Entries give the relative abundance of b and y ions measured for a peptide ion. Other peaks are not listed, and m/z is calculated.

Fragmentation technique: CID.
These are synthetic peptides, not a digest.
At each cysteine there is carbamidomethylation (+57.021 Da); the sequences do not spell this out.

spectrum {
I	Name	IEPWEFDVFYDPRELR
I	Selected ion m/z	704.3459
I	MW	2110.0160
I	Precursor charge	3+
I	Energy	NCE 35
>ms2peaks
243.13 [57] [b2],
335.70 [57] [y5^2+],
728.86 [57] [y11^2+],
793.39 [57] [y12^2+],
934.95 [999] [y14^2+]
}

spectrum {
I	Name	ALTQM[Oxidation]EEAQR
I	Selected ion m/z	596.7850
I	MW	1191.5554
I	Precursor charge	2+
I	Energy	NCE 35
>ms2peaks
175.12 [20] [y1],
185.13 [30] [b2],
286.18 [40] [b3],
303.18 [70] [y2],
374.21 [140] [y3],
414.23 [10] [b4],
454.20 [90] [y7^2+],
503.26 [90] [y4],
504.72 [999] [y8^2+],
561.27 [110] [b5],
632.30 [140] [y5],
690.31 [30] [b6],
779.34 [240] [y6],
819.36 [70] [b7],
890.39 [50] [b8],
907.39 [90] [y7],
1008.44 [110] [y8],
1018.45 [80] [b9]
}

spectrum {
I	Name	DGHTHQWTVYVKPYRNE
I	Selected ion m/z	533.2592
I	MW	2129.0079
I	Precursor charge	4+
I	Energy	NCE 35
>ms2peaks
173.06 [30] [b2],
183.41 [40] [b5^3+],
226.10 [30] [b6^3+],
262.10 [20] [y2],
274.61 [40] [b5^2+],
310.11 [40] [b3],
338.64 [160] [b6^2+],
339.66 [470] [y5^2+],
356.85 [10] [y8^3+],
389.88 [20] [y9^3+],
403.71 [160] [y6^2+],
409.18 [70] [b10^3+],
411.16 [40] [b4],
418.20 [200] [y3],
423.56 [60] [y10^3+],
431.68 [170] [b7^2+],
442.21 [20] [b11^3+],
453.25 [60] [y7^2+],
482.21 [180] [b8^2+],
485.59 [80] [y11^3+],
517.26 [130] [b13^3+],
534.78 [10] [y8^2+],
548.22 [160] [b5],
571.61 [30] [b14^3+],
573.96 [50] [y13^3+],
581.27 [110] [y4],
584.31 [360] [y9^2+],
607.64 [330] [y14^3+],
613.27 [210] [b10^2+],
623.64 [50] [b15^3+],
634.84 [370] [y10^2+],
653.33 [130] [y15^3+],
661.66 [140] [b16^3+],
662.81 [140] [b11^2+],
672.33 [30] [y16^3+],
676.28 [200] [b6],
678.32 [999] [y5],
726.85 [160] [b12^2+],
727.88 [240] [y11^2+],
791.90 [100] [y12^2+],
806.42 [110] [y6],
862.36 [20] [b7],
905.48 [30] [y7],
963.41 [10] [b8],
1062.48 [40] [b9],
1068.55 [10] [y8],
1225.54 [20] [b10]
}

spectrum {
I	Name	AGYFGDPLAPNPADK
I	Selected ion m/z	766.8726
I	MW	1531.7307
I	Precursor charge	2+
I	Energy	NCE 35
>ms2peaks
262.14 [10] [y2],
292.13 [50] [b3],
430.23 [100] [y4],
439.20 [50] [b4],
461.75 [10] [y9^2+],
496.22 [30] [b5],
544.27 [20] [y5],
611.25 [430] [b6],
621.31 [140] [y12^2+],
641.33 [749] [y6],
702.84 [140] [y13^2+],
712.36 [340] [y7],
731.35 [20] [y14^2+],
821.38 [300] [b8],
825.45 [40] [y8],
892.42 [629] [b9],
922.50 [999] [y9],
989.47 [10] [b10],
1037.53 [110] [y10],
1094.55 [340] [y11],
1103.52 [110] [b11],
1241.62 [70] [y12],
1271.61 [50] [b13],
1386.63 [60] [b14]
}

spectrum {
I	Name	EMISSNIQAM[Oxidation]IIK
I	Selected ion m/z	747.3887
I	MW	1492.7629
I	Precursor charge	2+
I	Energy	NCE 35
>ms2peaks
260.20 [120] [y2],
261.09 [140] [b2],
373.28 [160] [y3],
374.17 [130] [b3],
416.75 [20] [y7^2+],
461.21 [40] [b4],
473.77 [20] [y8^2+],
517.29 [30] [y9^2+],
520.32 [290] [y4],
548.24 [40] [b5],
591.35 [460] [y5],
617.35 [659] [y11^2+],
662.28 [90] [b6],
682.87 [70] [y12^2+],
719.41 [999] [y6],
775.37 [190] [b7],
832.50 [360] [y7],
903.42 [110] [b8],
946.54 [400] [y8],
974.46 [110] [b9],
1033.57 [460] [y9],
1120.60 [969] [y10],
1121.50 [569] [b10],
1233.69 [150] [y11],
1234.58 [200] [b11],
1347.66 [260] [b12]
}

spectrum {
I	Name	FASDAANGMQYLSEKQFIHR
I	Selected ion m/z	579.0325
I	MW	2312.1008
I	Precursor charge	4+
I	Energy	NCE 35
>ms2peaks
175.12 [10] [y1],
191.45 [60] [y4^3+],
219.11 [100] [b2],
306.14 [10] [b3],
312.18 [20] [y2],
386.55 [40] [y9^3+],
414.75 [40] [y6^2+],
421.17 [20] [b4],
425.26 [20] [y3],
440.91 [30] [y10^3+],
479.27 [40] [y7^2+],
483.59 [30] [y11^3+],
492.21 [50] [b5],
522.78 [120] [y8^2+],
527.27 [50] [y12^3+],
546.28 [70] [y13^3+],
563.25 [40] [b6],
572.33 [70] [y4],
584.29 [10] [y14^3+],
607.97 [60] [y15^3+],
631.65 [120] [y16^3+],
660.86 [190] [y10^2+],
669.99 [60] [y17^3+],
677.29 [30] [b7],
699.01 [999] [y18^3+],
700.39 [50] [y5],
713.67 [20] [b19^3+],
722.68 [110] [y19^3+],
724.89 [240] [y11^2+],
734.31 [50] [b8],
790.41 [50] [y12^2+],
818.92 [140] [y13^2+],
828.48 [10] [y6],
875.94 [120] [y14^2+],
911.46 [50] [y15^2+],
946.98 [20] [y16^2+]
}

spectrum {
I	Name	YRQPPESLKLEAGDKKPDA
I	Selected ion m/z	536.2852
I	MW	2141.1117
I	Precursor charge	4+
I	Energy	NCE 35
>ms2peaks
224.62 [11] [b3^2+],
244.13 [22] [y7^3+],
273.15 [90] [b4^2+],
279.67 [90] [y5^2+],
302.13 [123] [y3],
320.17 [157] [b2],
321.67 [112] [b5^2+],
337.18 [67] [y6^2+],
365.69 [236] [y7^2+],
367.20 [11] [b9^3+],
386.19 [146] [b6^2+],
391.22 [34] [y11^3+],
401.21 [988] [y8^2+],
404.90 [11] [b10^3+],
428.91 [67] [y12^3+],
429.71 [90] [b7^2+],
430.23 [135] [y4],
448.23 [517] [b3],
457.92 [999] [y13^3+],
465.73 [34] [y9^2+],
471.59 [11] [b12^3+],
486.25 [67] [b8^2+],
490.60 [11] [b13^3+],
500.93 [34] [y14^3+],
522.27 [225] [y10^2+],
545.28 [56] [b4],
550.30 [34] [b9^2+],
558.32 [112] [y5],
565.64 [123] [y16^3+],
571.64 [45] [b15^3+],
586.32 [247] [y11^2+],
606.84 [90] [b10^2+],
608.32 [67] [y17^3+],
614.34 [146] [b16^3+],
642.34 [101] [b5],
646.69 [67] [b17^3+],
660.36 [34] [y18^3+],
671.36 [965] [b11^2+],
673.35 [79] [y6],
685.03 [157] [b18^3+],
686.38 [595] [y13^2+],
706.88 [34] [b12^2+],
730.37 [67] [y7],
735.39 [22] [b13^2+],
750.90 [135] [y14^2+],
771.38 [314] [b6],
792.90 [270] [b14^2+],
799.43 [270] [y15^2+],
801.41 [79] [y8],
847.95 [11] [y16^2+],
856.95 [45] [b15^2+],
858.41 [79] [b7],
911.98 [22] [y17^2+],
930.45 [22] [y9],
971.49 [123] [b8],
1043.54 [22] [y10]
}